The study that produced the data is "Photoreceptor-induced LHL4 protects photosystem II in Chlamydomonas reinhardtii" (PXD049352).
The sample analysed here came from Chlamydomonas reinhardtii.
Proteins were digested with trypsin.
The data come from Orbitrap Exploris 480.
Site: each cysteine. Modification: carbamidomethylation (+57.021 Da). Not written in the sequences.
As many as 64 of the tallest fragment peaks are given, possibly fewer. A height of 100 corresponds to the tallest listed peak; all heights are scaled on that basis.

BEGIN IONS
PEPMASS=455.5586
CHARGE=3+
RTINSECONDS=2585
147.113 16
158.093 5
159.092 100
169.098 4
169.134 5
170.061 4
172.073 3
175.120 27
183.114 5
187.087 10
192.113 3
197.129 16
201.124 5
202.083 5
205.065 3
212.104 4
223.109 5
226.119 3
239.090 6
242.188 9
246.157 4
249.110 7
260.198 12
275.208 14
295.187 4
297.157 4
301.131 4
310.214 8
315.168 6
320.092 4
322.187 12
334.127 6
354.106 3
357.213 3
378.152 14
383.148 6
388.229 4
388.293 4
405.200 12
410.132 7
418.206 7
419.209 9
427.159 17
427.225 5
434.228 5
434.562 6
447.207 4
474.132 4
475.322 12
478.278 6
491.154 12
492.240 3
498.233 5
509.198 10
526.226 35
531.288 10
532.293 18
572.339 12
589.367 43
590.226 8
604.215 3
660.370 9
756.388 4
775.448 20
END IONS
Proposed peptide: M[Oxidation]GDGNVWNSLKK
Confidence in the match: 0.99
Formula: C58H93N17O19S; Calculated mass: 1363.6554 Da; Measured neutral mass: 1363.654 Da
Peak assignments: 147.113 (y1 +K) | 275.208 (y2 +K) | 388.293 (y3 +L) | 475.322 (y4 +S) | 589.367 (y5 +N) | 295.187 (y5^2) | 775.448 (y6 +W) | 388.229 (y6^2) | 205.065 (b2 +M[Oxidation]G) | 320.092 (b3 +D) | 491.154 (b5 +GN) | 590.226 (b6 +V) | 572.339 (y5-NH3) | 427.159 (b5-CH4SO) | 474.132 (b5-NH3) | 526.226 (b6-CH4SO) | 434.228 (precursor-CH4SO^3) | 172.073 (internal GN) | 183.114 (internal SL-H2O) | 201.124 (internal SL) | 202.083 (internal NS) | 242.188 (internal LK) | 297.157 (internal NSL-H2O) | 301.131 (internal WN) | 315.168 (internal NSL) | 159.092 (Imm-W) | 434.562 (precursor-CH4SO^3 13C)